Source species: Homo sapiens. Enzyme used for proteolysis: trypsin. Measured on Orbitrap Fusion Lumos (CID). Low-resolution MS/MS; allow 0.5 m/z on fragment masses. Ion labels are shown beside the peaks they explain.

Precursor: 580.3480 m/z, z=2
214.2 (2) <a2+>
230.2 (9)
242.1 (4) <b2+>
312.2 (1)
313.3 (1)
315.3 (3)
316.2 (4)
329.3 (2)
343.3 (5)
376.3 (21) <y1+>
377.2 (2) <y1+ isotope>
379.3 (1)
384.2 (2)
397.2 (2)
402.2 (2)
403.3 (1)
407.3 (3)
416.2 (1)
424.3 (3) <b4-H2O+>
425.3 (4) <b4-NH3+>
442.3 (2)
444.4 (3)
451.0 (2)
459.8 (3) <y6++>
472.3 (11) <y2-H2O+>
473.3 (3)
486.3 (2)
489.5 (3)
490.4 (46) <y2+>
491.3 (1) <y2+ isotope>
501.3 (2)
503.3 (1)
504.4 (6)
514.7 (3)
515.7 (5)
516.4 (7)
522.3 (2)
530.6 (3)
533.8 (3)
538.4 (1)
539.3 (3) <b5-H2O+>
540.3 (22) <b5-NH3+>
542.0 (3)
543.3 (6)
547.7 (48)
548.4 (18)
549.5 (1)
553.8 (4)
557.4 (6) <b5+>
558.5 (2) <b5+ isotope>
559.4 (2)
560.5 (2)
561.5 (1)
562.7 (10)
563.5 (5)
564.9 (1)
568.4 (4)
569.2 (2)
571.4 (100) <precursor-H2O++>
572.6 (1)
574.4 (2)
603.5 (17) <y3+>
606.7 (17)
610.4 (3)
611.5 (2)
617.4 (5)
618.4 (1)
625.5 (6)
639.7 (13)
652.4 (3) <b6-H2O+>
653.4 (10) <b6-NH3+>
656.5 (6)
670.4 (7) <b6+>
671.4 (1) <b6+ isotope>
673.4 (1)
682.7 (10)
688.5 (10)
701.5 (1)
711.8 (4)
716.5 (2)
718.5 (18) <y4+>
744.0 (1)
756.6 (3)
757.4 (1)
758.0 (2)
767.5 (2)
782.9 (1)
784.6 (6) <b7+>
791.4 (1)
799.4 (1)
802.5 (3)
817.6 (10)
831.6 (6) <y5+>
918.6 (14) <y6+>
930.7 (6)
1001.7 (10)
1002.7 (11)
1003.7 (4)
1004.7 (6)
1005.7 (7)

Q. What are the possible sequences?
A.
1. QLSLDINK(+229.16) - high, 99%

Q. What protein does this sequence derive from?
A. Bromodomain-containing protein 4 (BRD4, O60885), residues 617 to 624 (not unique: other genes encoding it, 1).